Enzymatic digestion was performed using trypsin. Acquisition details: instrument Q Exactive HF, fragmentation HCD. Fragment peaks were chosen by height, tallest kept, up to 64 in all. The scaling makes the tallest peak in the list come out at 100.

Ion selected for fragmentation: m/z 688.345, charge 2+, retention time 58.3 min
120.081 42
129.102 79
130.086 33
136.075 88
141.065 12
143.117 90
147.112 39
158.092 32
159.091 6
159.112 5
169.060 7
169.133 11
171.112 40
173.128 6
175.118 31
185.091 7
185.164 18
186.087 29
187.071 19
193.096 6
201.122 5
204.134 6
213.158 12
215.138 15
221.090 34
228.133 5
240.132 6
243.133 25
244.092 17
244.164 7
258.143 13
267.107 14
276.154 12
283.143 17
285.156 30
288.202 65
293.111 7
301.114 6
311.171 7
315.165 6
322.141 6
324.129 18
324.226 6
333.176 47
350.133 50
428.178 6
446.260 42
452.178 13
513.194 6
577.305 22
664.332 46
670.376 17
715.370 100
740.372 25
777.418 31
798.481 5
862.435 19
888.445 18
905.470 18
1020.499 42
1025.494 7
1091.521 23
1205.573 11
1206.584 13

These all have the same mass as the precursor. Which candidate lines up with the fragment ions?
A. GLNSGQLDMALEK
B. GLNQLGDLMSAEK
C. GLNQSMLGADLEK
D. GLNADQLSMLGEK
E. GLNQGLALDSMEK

D, that is, GLNADQLSMLGEK.

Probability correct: 99%
Interpreted peaks: y1-H2O = 129.10 | y1-NH3 = 130.09 | a2 = 143.12 | y1 = 147.11 | b2 = 171.11 | y2-H2O = 258.14 | y2 = 276.15 | b3 = 285.16 | int NAD = 301.11 | y3-H2O = 315.17 | y3 = 333.18 | y4 = 446.26 | y5 = 577.31 | y6 = 664.33 | y7 = 777.42 | y8-NH3 = 888.45 | y8 = 905.47 | y9 = 1020.50 | y11 = 1205.57 | y11 13C = 1206.58
Likely interfering peptide: YGEYFPGTGDLR, 2+, precursor 687.82. Ions: y1 = 175.12 | b2 = 221.09 | y2 = 288.20 | b3 = 350.13 | b4 = 513.19 | y7 = 715.37 | y8 = 862.44